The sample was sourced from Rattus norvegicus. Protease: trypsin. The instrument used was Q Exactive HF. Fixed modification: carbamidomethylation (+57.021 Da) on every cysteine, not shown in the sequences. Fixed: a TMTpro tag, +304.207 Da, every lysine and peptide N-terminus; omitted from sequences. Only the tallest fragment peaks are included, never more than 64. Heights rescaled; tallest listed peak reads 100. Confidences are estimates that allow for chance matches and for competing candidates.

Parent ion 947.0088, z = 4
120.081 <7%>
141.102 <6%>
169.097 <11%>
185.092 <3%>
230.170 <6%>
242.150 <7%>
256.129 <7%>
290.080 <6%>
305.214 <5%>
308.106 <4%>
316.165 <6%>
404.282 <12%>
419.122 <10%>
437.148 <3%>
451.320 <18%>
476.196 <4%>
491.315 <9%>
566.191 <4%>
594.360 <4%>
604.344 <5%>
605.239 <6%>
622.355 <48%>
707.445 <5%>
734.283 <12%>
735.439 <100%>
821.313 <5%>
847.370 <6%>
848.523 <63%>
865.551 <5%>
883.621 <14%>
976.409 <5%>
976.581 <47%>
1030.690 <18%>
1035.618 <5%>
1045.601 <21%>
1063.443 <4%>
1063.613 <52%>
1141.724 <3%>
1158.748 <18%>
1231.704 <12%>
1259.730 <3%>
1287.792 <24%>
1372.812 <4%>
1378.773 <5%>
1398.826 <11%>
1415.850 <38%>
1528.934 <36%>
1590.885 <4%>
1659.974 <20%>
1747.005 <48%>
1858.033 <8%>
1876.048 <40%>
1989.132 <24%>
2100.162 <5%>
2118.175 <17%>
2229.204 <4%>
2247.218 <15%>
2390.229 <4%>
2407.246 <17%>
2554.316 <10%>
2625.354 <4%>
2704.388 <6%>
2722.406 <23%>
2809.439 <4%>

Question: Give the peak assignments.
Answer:
120.081 → imm F
141.102 → PA-CO internal
169.097 → PA internal
185.092 → SP internal
242.150 → LQ internal
256.129 → SPA internal
290.080 → CE internal
305.214 → whole tag
308.106 → FC internal
316.165 → PAF internal
404.282 → b1
419.122 → CEE internal
437.148 → FCE internal
451.320 → y1
476.196 → PAFC internal
491.315 → b2
566.191 → FCEE internal
594.360 → a3
604.344 → b3-H2O
605.239 → PAFCE internal
622.355 → b3
707.445 → a4
734.283 → PAFCEE internal
735.439 → b4
848.523 → b5
883.621 → y2
976.581 → b6
1030.690 → y3
1035.618 → a7
1045.601 → b7-H2O
1063.613 → b7
1141.724 → y4-NH3
1158.748 → y4
1231.704 → b9
1287.792 → y5
1378.773 → b10
1398.826 → y6-NH3
1415.850 → y6
1528.934 → y7
1659.974 → y8
1747.005 → y9
1858.033 → y10-H2O
1876.048 → y10
1989.132 → y11
2100.162 → y12-H2O
2118.175 → y12
2229.204 → y13-H2O
2247.218 → y13
2390.229 → y14-NH3
2407.246 → y14
2554.316 → y15
2625.354 → y16
2704.388 → y17-H2O
2722.406 → y17
2809.439 → y18

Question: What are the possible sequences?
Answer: VSMILQSPAFCEELESMIQEQFKK (99%)

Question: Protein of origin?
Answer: Alpha-adducin (Add1, Q63028), residues 58 to 81.

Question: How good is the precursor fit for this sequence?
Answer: By calculation the m/z is 947.0091, which means an error of -0.3 ppm.